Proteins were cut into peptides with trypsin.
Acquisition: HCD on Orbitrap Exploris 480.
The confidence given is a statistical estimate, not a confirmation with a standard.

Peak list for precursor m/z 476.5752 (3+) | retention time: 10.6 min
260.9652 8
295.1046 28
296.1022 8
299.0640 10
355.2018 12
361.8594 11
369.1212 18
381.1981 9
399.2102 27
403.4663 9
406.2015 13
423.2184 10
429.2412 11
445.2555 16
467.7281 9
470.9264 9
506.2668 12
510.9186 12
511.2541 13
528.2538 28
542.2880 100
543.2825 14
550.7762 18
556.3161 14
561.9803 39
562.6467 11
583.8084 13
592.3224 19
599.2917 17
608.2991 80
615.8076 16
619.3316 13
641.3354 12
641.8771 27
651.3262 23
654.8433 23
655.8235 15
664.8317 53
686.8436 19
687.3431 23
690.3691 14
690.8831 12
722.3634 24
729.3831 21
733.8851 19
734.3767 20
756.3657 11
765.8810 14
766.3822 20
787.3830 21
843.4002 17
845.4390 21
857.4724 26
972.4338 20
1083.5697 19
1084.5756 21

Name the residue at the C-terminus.
R (arginine).

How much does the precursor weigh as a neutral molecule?
The calculation (m/z − 1.00728) × 3 returns 1426.704 Da.

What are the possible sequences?
VLDKESDLESHR
Confidence: 0.99

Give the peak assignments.
y3-H2O: 381.1981
y3: 399.2102
y4: 528.2538
y9++: 550.7762
y5: 641.3354
y11-H2O++: 655.8235
y11++: 664.8317
y6: 756.3657
b7: 787.3830
y7: 843.4002
y8: 972.4338
Probably co-isolated: SQGTSAAAM[Oxidation]PEKHFQAAR (4+, m/z 476.73): y4 445.2555, y5 592.3224, y6 729.3831, y7 857.4724, y9 1083.5697